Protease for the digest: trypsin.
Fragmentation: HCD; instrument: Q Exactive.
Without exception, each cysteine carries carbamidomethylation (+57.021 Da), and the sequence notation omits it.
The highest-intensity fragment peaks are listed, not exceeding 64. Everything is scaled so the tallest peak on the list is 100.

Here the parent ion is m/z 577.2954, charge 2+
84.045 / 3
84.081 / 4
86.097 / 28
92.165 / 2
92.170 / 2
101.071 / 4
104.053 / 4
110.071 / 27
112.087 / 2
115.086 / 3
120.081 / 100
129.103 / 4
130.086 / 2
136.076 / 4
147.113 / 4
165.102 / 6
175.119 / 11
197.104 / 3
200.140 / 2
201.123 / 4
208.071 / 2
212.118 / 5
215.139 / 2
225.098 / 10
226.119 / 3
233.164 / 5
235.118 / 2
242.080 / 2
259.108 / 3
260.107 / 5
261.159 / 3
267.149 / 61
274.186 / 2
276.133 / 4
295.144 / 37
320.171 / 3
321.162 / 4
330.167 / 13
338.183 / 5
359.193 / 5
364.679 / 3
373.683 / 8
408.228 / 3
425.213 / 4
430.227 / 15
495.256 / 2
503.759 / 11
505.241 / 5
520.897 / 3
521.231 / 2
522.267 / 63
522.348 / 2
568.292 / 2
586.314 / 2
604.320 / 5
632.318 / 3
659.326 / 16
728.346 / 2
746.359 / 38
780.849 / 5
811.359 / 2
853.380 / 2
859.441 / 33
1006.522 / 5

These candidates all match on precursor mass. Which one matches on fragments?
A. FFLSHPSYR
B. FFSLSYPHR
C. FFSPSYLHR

A - FFLSHPSYR.

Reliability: confident, 99%
Fragment annotation: imm(L/I) at 86.097 | imm(H) at 110.071 | imm(R-NH3) at 112.087 | imm(F) at 120.081 | imm(Y) at 136.076 | y1 at 175.119 | internal SH-CO at 197.104 | internal LS at 201.123 | internal SH at 225.098 | internal FL-CO at 233.164 | internal HP at 235.118 | internal FL at 261.159 | a2 at 267.149 | b2 at 295.144 | y2-H2O at 320.171 | y5(2+) at 330.167 | y2 at 338.183 | y6-H2O(2+) at 364.679 | y6(2+) at 373.683 | b3 at 408.228 | y3 at 425.213 | y7(2+) at 430.227 | b4 at 495.256 | y8(2+) at 503.759 | y4-NH3 at 505.241 | y4 at 522.267 | prec-H2O(2+) at 568.292 | a5 at 604.320 | b5 at 632.318 | y5 at 659.326 | y6-H2O at 728.346 | y6 at 746.359 | y7 at 859.441